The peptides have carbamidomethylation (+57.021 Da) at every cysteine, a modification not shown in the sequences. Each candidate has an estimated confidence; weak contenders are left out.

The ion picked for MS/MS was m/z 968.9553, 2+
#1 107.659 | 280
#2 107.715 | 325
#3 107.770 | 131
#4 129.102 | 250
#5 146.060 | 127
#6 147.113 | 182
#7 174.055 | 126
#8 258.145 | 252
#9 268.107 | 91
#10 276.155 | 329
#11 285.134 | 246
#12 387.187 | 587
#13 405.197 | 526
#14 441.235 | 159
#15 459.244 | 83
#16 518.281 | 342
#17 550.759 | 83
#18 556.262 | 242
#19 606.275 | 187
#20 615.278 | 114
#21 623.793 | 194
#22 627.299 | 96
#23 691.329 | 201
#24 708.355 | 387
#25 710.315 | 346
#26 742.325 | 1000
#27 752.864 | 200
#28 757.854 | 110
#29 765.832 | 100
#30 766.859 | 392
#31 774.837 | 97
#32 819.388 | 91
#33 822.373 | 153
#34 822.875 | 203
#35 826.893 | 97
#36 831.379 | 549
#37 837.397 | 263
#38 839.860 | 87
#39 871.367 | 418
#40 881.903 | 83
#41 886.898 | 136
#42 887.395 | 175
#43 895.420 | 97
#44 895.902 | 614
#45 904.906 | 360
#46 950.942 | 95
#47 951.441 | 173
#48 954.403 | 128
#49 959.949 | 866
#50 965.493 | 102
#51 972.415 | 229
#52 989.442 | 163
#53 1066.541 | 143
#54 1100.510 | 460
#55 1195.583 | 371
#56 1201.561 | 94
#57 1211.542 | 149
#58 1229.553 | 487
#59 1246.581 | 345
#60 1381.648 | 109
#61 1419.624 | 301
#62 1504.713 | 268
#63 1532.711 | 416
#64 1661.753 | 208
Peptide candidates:
#1 FHRDADETKEW(+3.99)IEEK 0.90
Modified residues: oxidation to kynurenine on W11; Molecular formula: C84H125N23O30; Theoretical neutral mass: 1935.8963 Da; Bond coverage: 14 of 14; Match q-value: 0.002; Precursor neutral mass: 1935.896 Da
Matched peaks:
#1 107.659 | 280 unknown
#2 107.715 | 325 unknown
#3 107.770 | 131 unknown
#4 129.102 | 250 y1-H2O
#5 146.060 | 127 unknown
#6 147.113 | 182 y1
#7 174.055 | 126 unknown
#8 258.145 | 252 y2-H2O
#9 268.107 | 91 unknown
#10 276.155 | 329 y2
#11 285.134 | 246 b2
#12 387.187 | 587 y3-H2O
#13 405.197 | 526 y3
#14 441.235 | 159 b3
#15 459.244 | 83 unknown
#16 518.281 | 342 y4
#17 550.759 | 83 b9(2+)
#18 556.262 | 242 b4
#19 606.275 | 187 b10-H2O(2+)
#20 615.278 | 114 b10(2+)
#21 623.793 | 194 unknown
#22 627.299 | 96 b5
#23 691.329 | 201 y11(2+)
#24 708.355 | 387 y5
#25 710.315 | 346 b11(2+)
#26 742.325 | 1000 b6
#27 752.864 | 200 unknown
#28 757.854 | 110 b12-H2O(2+)
#29 765.832 | 100 unknown
#30 766.859 | 392 b12(2+)
#31 774.837 | 97 unknown
#32 819.388 | 91 y6-H2O
#33 822.373 | 153 b13-H2O(2+)
#34 822.875 | 203 b13-NH3(2+)
#35 826.893 | 97 y13(2+)
#36 831.379 | 549 b13(2+)
#37 837.397 | 263 y6
#38 839.860 | 87 unknown
#39 871.367 | 418 b7
#40 881.903 | 83 unknown
#41 886.898 | 136 b14-H2O(2+)
#42 887.395 | 175 b14-NH3(2+)
#43 895.420 | 97 y14(2+)
#44 895.902 | 614 b14(2+)
#45 904.906 | 360 unknown
#46 950.942 | 95 unknown
#47 951.441 | 173 unknown
#48 954.403 | 128 b8-H2O
#49 959.949 | 866 prec-H2O(2+)
#50 965.493 | 102 y7
#51 972.415 | 229 b8
#52 989.442 | 163 unknown
#53 1066.541 | 143 y8
#54 1100.510 | 460 b9
#55 1195.583 | 371 y9
#56 1201.561 | 94 a10
#57 1211.542 | 149 b10-H2O
#58 1229.553 | 487 b10
#59 1246.581 | 345 unknown
#60 1381.648 | 109 y11
#61 1419.624 | 301 b11
#62 1504.713 | 268 a12
#63 1532.711 | 416 b12
#64 1661.753 | 208 b13

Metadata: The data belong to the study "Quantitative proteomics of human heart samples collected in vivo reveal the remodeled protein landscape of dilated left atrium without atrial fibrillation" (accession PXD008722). Organism: Homo sapiens. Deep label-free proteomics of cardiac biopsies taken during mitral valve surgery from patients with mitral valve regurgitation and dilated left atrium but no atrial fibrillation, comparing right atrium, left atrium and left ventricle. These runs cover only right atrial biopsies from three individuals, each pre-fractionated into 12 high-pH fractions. The digesting enzyme was trypsin. Spectra were acquired by HCD fragmentation; the instrument was Q Exactive.